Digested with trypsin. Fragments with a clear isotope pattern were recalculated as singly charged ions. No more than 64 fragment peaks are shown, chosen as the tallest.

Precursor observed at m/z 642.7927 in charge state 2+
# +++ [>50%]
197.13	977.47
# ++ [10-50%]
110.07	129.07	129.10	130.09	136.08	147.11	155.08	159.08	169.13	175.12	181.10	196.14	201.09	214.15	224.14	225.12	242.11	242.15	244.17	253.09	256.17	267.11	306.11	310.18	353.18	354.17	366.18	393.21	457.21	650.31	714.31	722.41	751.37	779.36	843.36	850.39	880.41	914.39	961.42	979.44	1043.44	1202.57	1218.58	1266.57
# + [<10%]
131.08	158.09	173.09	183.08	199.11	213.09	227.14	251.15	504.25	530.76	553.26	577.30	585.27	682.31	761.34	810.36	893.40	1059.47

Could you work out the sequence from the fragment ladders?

The precursor is at m/z 642.7927, its charge is 2+, and its neutral mass is 1283.571 Da.

Beginning at water plus a proton (19.018), read the y ions from the C-terminus:
y1 147.11: +128.09 = K
y2 310.18: +163.07 = Y
y3 457.21: +147.03 = M(+15.99)
y4 585.27: +128.06 = Q
y5 714.31: +129.04 = E
y6 843.36: +129.05 = E
y7 914.39: +71.03 = A
y8 1043.44: +129.05 = E
Last y -> MH+ (whole peptide): 241.14 = a gap that could be L/I + Q

Sequence with mass gaps: (241.14 Da)EAEEQM(+15.99)YK.

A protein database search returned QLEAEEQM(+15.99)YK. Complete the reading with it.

The gap of 241.14 is QL, calculated 241.143.
Its calculated mass is 1283.570 Da, and the precursor gives 1283.571.

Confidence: 99%
Fragment annotation: {"129.10": "y1-H2O", "130.09": "y1-NH3", "136.08": "imm Y", "147.11": "y1", "214.15": "a2", "224.14": "b2-H2O", "225.12": "b2-NH3", "242.15": "b2", "310.18": "y2", "353.18": "b3-H2O", "354.17": "b3-NH3", "393.21": "y3-CH4SO", "457.21": "y3", "553.26": "b5-H2O", "585.27": "y4", "650.31": "y5-CH4SO", "682.31": "b6-H2O", "714.31": "y5", "779.36": "y6-CH4SO", "810.36": "b7-H2O", "843.36": "y6", "850.39": "y7-CH4SO", "914.39": "y7", "1043.44": "y8"}